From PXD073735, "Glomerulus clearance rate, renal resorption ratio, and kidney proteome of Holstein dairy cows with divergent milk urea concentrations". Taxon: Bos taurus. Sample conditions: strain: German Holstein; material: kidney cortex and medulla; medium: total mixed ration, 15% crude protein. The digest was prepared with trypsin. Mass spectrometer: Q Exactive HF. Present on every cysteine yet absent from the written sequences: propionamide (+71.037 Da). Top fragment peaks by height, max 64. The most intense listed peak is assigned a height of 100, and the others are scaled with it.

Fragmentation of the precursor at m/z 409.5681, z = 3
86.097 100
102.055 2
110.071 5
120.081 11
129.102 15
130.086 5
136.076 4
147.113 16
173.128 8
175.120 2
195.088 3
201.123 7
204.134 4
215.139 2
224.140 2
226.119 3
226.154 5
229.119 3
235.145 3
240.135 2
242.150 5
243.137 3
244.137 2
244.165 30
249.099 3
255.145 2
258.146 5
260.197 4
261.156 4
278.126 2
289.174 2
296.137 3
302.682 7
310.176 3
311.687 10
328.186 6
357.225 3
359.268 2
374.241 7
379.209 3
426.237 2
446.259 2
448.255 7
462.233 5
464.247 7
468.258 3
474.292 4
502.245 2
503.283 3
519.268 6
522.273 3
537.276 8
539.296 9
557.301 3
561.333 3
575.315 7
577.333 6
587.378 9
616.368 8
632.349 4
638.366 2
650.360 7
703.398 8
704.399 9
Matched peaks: none
Possible identities: none found
Observed mass: 1225.682 Da